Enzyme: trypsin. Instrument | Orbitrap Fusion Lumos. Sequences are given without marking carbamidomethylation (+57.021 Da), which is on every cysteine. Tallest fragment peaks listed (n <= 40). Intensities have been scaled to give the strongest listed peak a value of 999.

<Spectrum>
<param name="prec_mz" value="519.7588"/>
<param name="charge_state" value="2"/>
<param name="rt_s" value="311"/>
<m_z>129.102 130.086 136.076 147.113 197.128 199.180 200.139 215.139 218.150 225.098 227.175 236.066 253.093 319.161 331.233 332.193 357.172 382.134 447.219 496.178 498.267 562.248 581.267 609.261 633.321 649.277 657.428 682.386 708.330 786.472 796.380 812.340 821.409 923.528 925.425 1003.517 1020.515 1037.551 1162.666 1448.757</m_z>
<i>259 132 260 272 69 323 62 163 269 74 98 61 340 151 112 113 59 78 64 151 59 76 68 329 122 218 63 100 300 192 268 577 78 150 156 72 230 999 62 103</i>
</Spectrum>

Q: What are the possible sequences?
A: ILYSDDGQK (0.99)

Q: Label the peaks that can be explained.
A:
812.340 y7
199.180 a2
147.113 y1
136.076 Y immonium
129.102 y1-18
649.277 y6
925.425 y8
130.086 y1-17
332.193 y3
227.175 b2
562.248 y5
447.219 y4

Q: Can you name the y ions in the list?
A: y1, y3, y4, y5, y6, y7 and y8.